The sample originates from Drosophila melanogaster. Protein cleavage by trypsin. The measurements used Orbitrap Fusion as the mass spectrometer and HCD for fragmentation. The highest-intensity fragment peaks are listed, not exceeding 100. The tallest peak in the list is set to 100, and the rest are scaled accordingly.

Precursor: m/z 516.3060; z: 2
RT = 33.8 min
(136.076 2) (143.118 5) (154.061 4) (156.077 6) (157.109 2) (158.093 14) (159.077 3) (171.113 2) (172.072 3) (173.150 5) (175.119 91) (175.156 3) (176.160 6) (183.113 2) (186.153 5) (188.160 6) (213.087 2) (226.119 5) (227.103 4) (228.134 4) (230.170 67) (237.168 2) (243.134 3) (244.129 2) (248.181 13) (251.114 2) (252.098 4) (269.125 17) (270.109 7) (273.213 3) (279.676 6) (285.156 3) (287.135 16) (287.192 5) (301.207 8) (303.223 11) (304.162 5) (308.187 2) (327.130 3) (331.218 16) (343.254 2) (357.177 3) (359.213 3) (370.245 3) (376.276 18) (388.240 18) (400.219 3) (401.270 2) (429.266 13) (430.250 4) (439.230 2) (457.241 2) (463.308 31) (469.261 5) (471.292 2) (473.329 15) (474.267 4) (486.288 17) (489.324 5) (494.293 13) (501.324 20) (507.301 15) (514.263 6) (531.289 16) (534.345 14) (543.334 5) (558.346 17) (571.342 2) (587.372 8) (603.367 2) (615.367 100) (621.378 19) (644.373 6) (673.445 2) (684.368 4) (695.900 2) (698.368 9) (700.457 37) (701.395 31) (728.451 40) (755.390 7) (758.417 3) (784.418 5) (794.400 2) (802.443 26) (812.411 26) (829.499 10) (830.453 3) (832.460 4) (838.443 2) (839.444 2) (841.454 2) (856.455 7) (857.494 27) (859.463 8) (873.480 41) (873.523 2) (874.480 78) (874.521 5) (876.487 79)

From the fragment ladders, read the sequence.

Neutral precursor mass: 1030.597 Da, from m/z 516.3060 at charge 2+.

y ions: C-terminus first, starting mass water plus a proton (19.018):
y1 175.119: +156.101 = R
y2 304.162: +129.043 = E
y4 474.267: +170.105 = a gap (could be A + V, or G + L/I, in either order)
y5 531.289: +57.022 = G
y6 644.373: +113.084 = L/I
y7 701.395: +57.022 = G
Intact peptide (MH+) less the final y ion: 330.21 = T with the terminal +229.16

b ladder, read from the N-terminal end, beginning with a proton (1.007):
b1 331.218: +330.211 = T with the terminal +229.16
b2 388.240: +57.022 = G
b3 501.324: +113.084 = L/I
b4 558.346: +57.022 = G
b5 615.367: +57.021 = G
b6 728.451: +113.084 = L/I
b7 857.494: +129.043 = E
Final b -> MH+ less water: 156.10 = R

The matched sequence, [+229.1629]-TGIGGIER, has a theoretical mass of 1030.597 Da. Note that the steps do not separate L from I.

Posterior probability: 99%
Labelled peaks:
615.367  b5
175.119  y1
230.170  whole tag
728.451  b6
700.457  a6
701.395  y7
857.494  b7
501.324  b3
388.240  b2
558.346  b4
287.135  y2-17
331.218  b1
531.289  y5
473.329  a3
507.301  parent-18(2+)
158.093  y1-17
303.223  a1
829.499  a7
587.372  a5
514.263  y5-17
644.373  y6
304.162  y2
474.267  y4
228.134  int. GIG
684.368  y7-17
285.156  int. GIGG
357.177  int. GGIE
400.219  y3-17
157.109  y1-18
457.241  y4-17